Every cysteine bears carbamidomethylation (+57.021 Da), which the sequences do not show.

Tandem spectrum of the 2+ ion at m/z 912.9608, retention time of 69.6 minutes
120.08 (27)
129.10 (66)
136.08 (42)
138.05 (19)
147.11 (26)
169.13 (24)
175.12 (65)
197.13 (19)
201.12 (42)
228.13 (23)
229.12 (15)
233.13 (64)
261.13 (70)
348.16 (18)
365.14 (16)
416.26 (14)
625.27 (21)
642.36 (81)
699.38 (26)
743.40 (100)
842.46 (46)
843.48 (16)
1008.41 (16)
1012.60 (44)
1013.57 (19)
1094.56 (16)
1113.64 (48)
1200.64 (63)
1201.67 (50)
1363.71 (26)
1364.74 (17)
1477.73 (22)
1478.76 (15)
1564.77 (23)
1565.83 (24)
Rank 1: M[Oxidation]LSNYSTVAVTPEIQR 0.99
Mods: oxidation on M1
Theoretical neutral mass: 1823.9087 Da
Explained intensity: 62%
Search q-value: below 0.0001
Residues the ladder does not order: M1-L2, T7-A9, P12-E13, I14-Q15
Fragment annotation: 136.08 Y immonium | 175.12 y1 | 197.13 b2-CH4SO | 201.12 int. LS | 233.13 a2 | 261.13 b2 | 348.16 b3 | 365.14 int. SNY | 416.26 y3 | 625.27 b5 | 642.36 y5 | 743.40 y6 | 842.46 y7 | 1113.64 y10 | 1200.64 y11 | 1363.71 y12 | 1564.77 y14

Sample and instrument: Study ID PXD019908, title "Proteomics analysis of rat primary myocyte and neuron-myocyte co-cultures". Source organism: Rattus norvegicus. Protein cleavage by trypsin. Spectra were acquired on Q Exactive.